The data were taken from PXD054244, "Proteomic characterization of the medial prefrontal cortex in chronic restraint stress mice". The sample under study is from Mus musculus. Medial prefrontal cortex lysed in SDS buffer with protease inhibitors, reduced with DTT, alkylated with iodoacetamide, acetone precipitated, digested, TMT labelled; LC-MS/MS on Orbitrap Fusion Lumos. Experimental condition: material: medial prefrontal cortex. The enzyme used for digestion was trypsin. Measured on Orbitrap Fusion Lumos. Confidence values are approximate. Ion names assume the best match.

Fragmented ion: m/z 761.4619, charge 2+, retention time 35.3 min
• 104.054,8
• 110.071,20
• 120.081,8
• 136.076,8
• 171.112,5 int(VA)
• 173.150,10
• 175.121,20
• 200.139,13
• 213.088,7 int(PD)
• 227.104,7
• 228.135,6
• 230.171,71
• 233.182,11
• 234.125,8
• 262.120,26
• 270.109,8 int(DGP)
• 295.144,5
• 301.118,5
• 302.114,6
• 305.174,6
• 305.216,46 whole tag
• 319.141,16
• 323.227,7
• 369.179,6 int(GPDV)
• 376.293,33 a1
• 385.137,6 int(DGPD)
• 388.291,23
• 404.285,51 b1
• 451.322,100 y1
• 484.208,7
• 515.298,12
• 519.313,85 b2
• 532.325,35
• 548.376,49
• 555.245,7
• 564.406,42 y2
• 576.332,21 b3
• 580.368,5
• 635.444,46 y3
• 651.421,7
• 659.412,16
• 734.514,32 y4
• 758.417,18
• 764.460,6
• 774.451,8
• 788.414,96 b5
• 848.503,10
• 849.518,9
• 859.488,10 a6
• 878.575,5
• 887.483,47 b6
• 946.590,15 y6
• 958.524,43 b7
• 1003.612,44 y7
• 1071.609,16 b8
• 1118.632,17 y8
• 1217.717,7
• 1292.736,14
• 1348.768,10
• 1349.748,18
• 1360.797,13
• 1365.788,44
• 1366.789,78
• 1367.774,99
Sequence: (+304.21)-VDGPDVALK(+304.21) - firm, 99%
Modifications: a TMTpro tag on the N-terminus and a TMTpro tag on K9 | Calculated mass: 1520.9059 Da | Intensity explained: 50% | Order not fixed by the main ion series: P4-D5